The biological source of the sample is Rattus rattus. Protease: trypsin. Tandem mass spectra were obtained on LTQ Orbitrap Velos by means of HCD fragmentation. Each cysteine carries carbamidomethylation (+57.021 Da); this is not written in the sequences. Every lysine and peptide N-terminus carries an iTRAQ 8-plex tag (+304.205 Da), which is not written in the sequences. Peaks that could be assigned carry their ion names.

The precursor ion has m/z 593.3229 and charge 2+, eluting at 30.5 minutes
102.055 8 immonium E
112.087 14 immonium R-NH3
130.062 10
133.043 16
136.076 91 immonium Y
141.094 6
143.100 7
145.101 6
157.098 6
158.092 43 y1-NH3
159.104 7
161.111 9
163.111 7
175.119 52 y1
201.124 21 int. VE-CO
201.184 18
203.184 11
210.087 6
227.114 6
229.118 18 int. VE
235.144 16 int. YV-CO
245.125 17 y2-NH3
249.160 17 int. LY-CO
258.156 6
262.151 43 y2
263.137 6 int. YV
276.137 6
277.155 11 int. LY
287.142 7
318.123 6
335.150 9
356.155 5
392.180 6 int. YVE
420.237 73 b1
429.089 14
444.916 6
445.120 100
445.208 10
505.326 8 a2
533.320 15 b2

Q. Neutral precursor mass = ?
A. Multiplying (m/z − 1.00728) by 2 gives a neutral mass of 1184.631 Da.

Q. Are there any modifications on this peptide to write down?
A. No, there is none to report.

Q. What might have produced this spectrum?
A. DLYVESR
Estimated confidence: very high, 99%

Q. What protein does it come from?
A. KIAA0232 homolog (Kiaa0232, A0A8I6A9Y3, Rattus norvegicus), residues 388 to 394.

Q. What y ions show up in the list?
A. y1 and y2.